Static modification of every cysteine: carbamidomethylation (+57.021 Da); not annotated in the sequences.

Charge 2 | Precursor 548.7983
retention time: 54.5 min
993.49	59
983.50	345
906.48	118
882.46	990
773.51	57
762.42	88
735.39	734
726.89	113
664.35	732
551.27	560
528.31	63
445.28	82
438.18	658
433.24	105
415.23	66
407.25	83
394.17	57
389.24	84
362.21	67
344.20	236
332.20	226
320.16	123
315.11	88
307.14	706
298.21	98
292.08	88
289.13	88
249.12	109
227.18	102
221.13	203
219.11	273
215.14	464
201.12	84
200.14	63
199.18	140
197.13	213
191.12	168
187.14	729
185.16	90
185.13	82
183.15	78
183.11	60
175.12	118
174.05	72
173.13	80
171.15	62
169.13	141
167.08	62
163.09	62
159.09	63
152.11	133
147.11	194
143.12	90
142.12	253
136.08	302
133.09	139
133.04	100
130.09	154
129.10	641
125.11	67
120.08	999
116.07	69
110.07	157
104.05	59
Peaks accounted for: 147.11 = y1 +K, 307.14 = y2 +C, 438.18 = y3 +M, 551.27 = y4 +L, 664.35 = y5 +L, 735.39 = y6 +A, 882.46 = y7 +F, 983.50 = y8 +T, 215.14 = b2 +LT, 362.21 = b3 +F, 433.24 = b4 +A, 129.10 = y1-18, 130.09 = y1-17, 289.13 = y2-18, 197.13 = b2-18, 344.20 = b3-18, 415.23 = b4-18, 528.31 = b5-18, 187.14 = a2, 185.13 = int(AL), 191.12 = int(FA-28), 199.18 = int(LL-28), 219.11 = int(FA), 221.13 = int(TF-28), 227.18 = int(LL), 249.12 = int(TF), 292.08 = int(MC), 298.21 = int(ALL), 320.16 = int(TFA), 332.20 = int(FAL), 445.28 = int(FALL), 104.05 = M immonium, 120.08 = F immonium, 133.04 = C(cam) immonium
Proposed sequence: LTFALLMCK
Confidence in the match: 99%
Next best: -
Mods: only the fixed ones; Chemical formula: C50H85N11O12S2; Error: -0.0 ppm; Bond coverage: 8 of 8; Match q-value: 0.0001; Protein: Dynein heavy chain, cytoplasmic (Dhc64C, P37276); Measured neutral mass: 1095.582 Da

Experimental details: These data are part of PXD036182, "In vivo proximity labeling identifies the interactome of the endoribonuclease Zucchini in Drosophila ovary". The sample was prepared from Drosophila melanogaster. Recorded for this sample: material: ovary; genotype: transgenic Zucchini-TurboID; treatment: bait: Zucchini-TurboID; extract: streptavidin-enriched biotinylated peptides. The protease used was trypsin. Instrument: Orbitrap Eclipse, HCD.